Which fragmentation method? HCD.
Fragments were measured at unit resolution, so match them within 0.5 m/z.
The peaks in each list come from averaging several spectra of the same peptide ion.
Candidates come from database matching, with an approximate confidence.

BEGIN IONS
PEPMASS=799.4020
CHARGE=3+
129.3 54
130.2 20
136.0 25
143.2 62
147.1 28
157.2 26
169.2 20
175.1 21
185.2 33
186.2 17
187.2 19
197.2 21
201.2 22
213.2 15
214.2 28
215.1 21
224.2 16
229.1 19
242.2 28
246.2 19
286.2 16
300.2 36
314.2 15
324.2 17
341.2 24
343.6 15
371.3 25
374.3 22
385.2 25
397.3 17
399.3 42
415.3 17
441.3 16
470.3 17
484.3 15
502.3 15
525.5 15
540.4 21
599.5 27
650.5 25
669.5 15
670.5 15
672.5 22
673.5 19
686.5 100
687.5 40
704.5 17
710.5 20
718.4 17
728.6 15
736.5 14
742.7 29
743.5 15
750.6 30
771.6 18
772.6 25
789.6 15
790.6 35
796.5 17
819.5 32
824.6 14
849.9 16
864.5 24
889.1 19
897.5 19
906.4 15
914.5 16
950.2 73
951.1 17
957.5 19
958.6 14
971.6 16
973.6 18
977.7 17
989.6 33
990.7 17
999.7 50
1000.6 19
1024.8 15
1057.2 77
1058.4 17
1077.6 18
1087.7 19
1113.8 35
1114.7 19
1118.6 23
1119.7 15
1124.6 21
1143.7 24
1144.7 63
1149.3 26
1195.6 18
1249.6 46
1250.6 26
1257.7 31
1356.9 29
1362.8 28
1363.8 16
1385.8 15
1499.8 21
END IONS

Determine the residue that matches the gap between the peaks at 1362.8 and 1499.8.
Difference 137.0, in line with histidine (H) (residue mass 137.1).

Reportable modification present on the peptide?
Yep: oxidation on W17.

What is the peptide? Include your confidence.
VALDVAEAQHLMEGLDW(ox)QGAVK
Reliability: 99%
Could also be: none close

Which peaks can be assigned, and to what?
143.2 is a2, 147.1 is y1, 246.2 is y2, 371.3 is a4, 374.3 is y4, 399.3 is b4, 470.3 is a5, 502.3 is y5, 670.5 is a7, 686.5 is y6-H2O, 687.5 is y6-H2O+i, 704.5 is y6 or b13^2, 750.6 is y13^2, 789.6 is b15^2, 819.5 is y7, 849.9 is y15^2, 897.5 is b9, 914.5 is y16^2 or y8-H2O, 950.2 is y17^2, 989.6 is y9, 990.7 is y9+i, 999.7 is y18^2, 1057.2 is y19^2, 1113.8 is y20^2, 1118.6 is y10, 1119.7 is y10+i, 1149.3 is y21^2, 1249.6 is y11, 1250.6 is y11+i, 1362.8 is y12, 1363.8 is y12+i, 1499.8 is y13